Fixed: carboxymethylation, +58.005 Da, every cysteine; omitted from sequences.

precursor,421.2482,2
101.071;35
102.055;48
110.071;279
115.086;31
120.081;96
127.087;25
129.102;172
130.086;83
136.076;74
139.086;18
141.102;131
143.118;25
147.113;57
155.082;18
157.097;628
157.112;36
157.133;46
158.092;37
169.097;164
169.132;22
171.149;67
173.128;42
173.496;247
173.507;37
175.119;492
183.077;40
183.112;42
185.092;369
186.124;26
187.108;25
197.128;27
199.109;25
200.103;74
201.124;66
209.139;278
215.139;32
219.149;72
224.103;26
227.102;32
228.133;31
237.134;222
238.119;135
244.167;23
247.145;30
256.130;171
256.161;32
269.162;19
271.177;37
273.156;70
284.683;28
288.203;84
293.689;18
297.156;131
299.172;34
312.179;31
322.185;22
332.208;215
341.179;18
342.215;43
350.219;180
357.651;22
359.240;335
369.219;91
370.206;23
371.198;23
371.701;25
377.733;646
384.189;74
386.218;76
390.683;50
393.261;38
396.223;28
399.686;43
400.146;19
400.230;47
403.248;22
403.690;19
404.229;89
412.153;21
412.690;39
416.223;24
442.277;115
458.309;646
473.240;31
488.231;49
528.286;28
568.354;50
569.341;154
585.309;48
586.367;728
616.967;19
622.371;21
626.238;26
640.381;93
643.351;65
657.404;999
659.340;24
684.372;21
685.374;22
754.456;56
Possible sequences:
* SPAQVALR (very strong)
Modifications: none; Explained intensity: 61%; Bonds covered: 7 of 7
Interpreted peaks: imm Q (101.071) | int(PA-CO) (141.102) | a2 (157.097) | y1-NH3 (158.092) | int(PA) (169.097) | y1 (175.119) | b2 (185.092) | int(AQ) (200.103) | a3 (228.133) | b3-H2O (238.119) | b3 (256.130) | y2-NH3 (271.177) | y2 (288.203) | y5 2+ (293.689) | int(PAQ) (297.156) | int(AQV) (299.172) | y3-NH3 (342.215) | y3 (359.240) | y7-NH3 2+ (369.219) | int(AQVA) (370.206) | y7 2+ (377.733) | b4 (384.189) | int(PAQV) (396.223) | y4 (458.309) | y5-NH3 (569.341) | y5 (586.367) | y6-NH3 (640.381) | y6 (657.404) | y7 (754.456)

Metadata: The sample under study is from Sus scrofa. Sample conditions: material: vocal fold; treatment: native (not decellularized). Proteolytic enzyme: trypsin. MS/MS acquired on Orbitrap Fusion.